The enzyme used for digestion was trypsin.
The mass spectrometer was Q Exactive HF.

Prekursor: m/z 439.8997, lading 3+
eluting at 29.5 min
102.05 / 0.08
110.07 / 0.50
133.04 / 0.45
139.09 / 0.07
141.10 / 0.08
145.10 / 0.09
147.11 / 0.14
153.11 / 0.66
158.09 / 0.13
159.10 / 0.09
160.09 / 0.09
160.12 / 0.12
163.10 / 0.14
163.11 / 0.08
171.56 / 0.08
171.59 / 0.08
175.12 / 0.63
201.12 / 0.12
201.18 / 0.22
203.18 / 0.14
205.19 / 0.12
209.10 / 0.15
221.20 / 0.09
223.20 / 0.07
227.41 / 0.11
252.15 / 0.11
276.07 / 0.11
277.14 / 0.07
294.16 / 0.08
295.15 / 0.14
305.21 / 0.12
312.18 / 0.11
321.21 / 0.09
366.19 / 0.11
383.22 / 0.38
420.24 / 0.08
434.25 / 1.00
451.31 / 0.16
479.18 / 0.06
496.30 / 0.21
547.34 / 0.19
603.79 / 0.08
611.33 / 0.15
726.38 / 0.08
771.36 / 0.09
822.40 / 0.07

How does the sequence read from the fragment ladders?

Precursor m/z = 439.8997, charge = 3+, neutral mass = 1316.677 Da.

y ladder from the C-terminus, baseline water + proton = 19.018:
y1 175.12: +156.10 = R
y2 312.18: +137.06 = H
y3 383.22: +71.04 = A
y4 496.30: +113.08 = L/I
y5 611.33: +115.03 = D
y6 771.36: +160.03 = C(+57.02)
How far from the last y ion to MH+? 546.32 = tentatively E + L/I, or N + Q, after taking off the terminal +304.21, order unknown

b series, N-terminal residue first, counted from a proton (1.007):
b1 434.25: +433.24 = E with the terminal +304.21
b2 547.34: +113.09 = L/I
b4 822.40: +275.06 = tentatively C(+57.02) + D, order unknown

The peptide comes out as (itraq8)-ELC(cam)DIAHR, calculated mass 1316.681 Da. The masses do not tell L from I, so that choice is not read from the ladders.

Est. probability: 99%
Matched peaks:
y1	175.12
y2	312.18
y3	383.22
y4	496.30
y5	611.33
y6	771.36
b1	434.25
b2	547.34
b4	822.40
y1-NH3	158.09
y2-NH3	295.15
y3-NH3	366.19
internal AH	209.10
internal C(cam)D	276.07
imm(E)	102.05
imm(H)	110.07
imm(C(cam))	133.04